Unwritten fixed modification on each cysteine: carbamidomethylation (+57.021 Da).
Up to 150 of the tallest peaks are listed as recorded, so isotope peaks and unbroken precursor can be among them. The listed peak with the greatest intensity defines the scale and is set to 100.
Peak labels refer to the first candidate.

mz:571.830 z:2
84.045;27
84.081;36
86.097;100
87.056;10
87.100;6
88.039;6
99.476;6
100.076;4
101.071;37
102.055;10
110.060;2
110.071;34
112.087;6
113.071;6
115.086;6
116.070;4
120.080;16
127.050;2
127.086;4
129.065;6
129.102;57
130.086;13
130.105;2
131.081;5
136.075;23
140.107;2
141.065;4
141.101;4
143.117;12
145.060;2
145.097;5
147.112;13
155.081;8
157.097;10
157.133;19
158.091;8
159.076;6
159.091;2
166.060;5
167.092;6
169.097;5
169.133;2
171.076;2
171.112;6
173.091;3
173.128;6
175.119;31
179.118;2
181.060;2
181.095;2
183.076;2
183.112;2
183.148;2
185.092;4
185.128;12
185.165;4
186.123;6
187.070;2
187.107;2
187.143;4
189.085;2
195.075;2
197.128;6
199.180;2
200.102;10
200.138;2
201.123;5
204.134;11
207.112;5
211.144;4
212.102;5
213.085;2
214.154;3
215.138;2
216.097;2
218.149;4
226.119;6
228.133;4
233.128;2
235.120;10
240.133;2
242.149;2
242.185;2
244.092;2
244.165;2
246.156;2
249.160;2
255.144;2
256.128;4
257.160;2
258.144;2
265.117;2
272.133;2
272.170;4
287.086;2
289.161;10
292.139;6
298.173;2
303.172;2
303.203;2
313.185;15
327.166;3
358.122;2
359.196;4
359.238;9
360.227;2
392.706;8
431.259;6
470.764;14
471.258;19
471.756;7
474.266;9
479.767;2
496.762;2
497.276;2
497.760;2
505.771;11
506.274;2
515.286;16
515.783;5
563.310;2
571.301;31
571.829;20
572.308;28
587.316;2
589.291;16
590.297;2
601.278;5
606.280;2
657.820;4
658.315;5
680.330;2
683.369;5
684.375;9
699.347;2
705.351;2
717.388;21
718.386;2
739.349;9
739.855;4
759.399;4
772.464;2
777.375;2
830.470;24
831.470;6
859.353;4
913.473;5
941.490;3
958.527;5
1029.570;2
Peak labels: 84.045 Imm-Q-NH3 | 84.081 Imm-K-NH3 | 86.097 Imm-L/I | 87.100 Imm-L/I M+1 | 88.039 Imm-D | 101.071 Imm-Q | 112.087 Imm-R-NH3 | 157.133 a2 | 158.091 y1-NH3 | 175.119 y1 | 185.128 b2 | 246.156 y2 | 313.185 b3 | 359.196 y6++ | 359.238 y3 | 470.764 y8-H2O++ | 471.258 y8-NH3++ | 471.756 y8-NH3++ M+1 | 474.266 y4 | 479.767 y8++ | 515.286 y9++ | 515.783 y9++ M+1 | 563.310 parent-NH3++ | 571.829 parent++ | 589.291 y5 | 590.297 y5 M+1 | 717.388 y6 | 718.386 y6 M+1 | 830.470 y7 | 831.470 y7 M+1 | 958.527 y8 | 1029.570 y9
Peptide matches:
#1 LAQLKDDLAR [very strong, 99%]
Intensity explained: 43%
Cleavages seen: 9 of 9
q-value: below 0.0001
Taxon: Phaeodactylum tricornutum
Observed mass: 1141.645 Da
Order not fixed by the main ion series: none

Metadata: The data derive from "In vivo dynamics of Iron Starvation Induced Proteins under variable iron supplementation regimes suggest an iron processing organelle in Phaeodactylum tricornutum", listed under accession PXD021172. The sample originates from Phaeodactylum tricornutum. Sample conditions: material: cells. Protein digestion was performed with trypsin. Run on Q Exactive Plus.